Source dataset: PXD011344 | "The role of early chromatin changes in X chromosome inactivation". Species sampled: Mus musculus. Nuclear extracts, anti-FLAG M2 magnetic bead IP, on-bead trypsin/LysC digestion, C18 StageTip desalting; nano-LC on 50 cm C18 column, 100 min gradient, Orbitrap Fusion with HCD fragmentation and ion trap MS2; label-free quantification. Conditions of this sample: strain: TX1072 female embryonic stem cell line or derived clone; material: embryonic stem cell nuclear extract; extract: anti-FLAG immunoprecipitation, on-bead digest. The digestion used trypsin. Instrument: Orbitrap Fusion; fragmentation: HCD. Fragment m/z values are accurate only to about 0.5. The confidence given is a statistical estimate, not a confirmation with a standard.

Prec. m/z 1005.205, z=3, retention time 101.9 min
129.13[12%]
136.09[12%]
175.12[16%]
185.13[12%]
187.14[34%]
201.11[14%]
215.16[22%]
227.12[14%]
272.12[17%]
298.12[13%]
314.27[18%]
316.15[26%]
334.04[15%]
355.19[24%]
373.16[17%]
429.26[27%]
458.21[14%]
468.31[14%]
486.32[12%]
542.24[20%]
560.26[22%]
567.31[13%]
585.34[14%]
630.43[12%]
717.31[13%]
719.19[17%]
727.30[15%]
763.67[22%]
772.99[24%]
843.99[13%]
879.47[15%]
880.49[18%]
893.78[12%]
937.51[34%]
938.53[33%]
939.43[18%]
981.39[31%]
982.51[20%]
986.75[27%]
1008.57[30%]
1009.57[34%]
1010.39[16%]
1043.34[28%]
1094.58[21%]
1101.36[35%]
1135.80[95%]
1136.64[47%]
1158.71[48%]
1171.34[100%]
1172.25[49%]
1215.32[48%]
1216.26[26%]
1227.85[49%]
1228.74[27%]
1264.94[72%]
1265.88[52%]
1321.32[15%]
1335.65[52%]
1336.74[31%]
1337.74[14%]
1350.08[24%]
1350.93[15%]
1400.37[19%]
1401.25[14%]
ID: TLTGIVIDSGDGVTHVIPVAEGYVIGSCIK 90%
Modifications: none
Chemical formula: C134H221N33O43S
Calculated mass: 3012.5842 Da
Explained intensity: 38%
Bonds covered: 10 of 29
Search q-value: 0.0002
Source protein: Actin-related protein 3B (Actr3b, Q641P0)
Protein positions: 162-191
Measured neutral mass: 3012.593 Da
Peak labels: 129.13 is y1-H2O | 136.09 is imm. Y | 187.14 is a2 | 215.16 is b2 | 298.12 is b3-H2O | 316.15 is b3 | 355.19 is b4-H2O | 373.16 is b4 | 458.21 is a5 | 468.31 is b5-H2O | 486.32 is b5 | 567.31 is b6-H2O | 585.34 is b6 | 719.19 is y7 | 772.99 is y23+++ | 879.47 is b18-H2O++ | 893.78 is y17++ | 1101.36 is y22++ | 1158.71 is y23++ | 1215.32 is y24++ | 1264.94 is y25++ | 1321.32 is y26++ | 1335.65 is y13 | 1336.74 is y13 M+1 | 1350.08 is y27++ | 1400.37 is y28++